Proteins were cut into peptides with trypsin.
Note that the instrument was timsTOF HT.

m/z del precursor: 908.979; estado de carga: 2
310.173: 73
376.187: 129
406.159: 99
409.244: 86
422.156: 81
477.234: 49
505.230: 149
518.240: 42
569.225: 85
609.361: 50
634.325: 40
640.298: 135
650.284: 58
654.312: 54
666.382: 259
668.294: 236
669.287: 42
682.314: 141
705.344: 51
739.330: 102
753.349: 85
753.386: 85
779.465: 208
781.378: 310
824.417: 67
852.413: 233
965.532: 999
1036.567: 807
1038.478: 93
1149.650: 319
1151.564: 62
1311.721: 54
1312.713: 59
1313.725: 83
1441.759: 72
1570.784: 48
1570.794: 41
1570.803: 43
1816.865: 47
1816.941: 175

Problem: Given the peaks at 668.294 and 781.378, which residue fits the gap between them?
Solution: That is a gap of 113.084, so it matches leucine or isoleucine (L/I) (residue mass 113.084).

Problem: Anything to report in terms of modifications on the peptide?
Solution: None.

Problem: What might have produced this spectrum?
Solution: VFEEYLAGELGSLVYK (prob. 99%)

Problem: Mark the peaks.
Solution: 310.173: y2, 376.187: b3, 406.159: int(FEE), 409.244: y3, 422.156: int(EEY), 477.234: a4, 505.230: b4, 569.225: int(FEEY), 609.361: y5, 640.298: a5, 650.284: b5-18, 666.382: y6, 668.294: b5, 753.386: a6, 779.465: y7, 781.378: b6, 824.417: a7, 852.413: b7, 965.532: y9, 1036.567: y10, 1038.478: b9, 1149.650: y11, 1151.564: b10, 1312.713: y12, 1313.725: y12 M+1, 1441.759: y13, 1570.803: y14, 1816.941: precursor

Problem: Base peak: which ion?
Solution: m/z 965.532 is assigned as y9, that is, the last 9 residues (GELGSLVYK), charge 1+.

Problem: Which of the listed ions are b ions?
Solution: b3, b4, b5, b6, b7, b9 and b10.

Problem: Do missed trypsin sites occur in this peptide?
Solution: Missed sites: 0.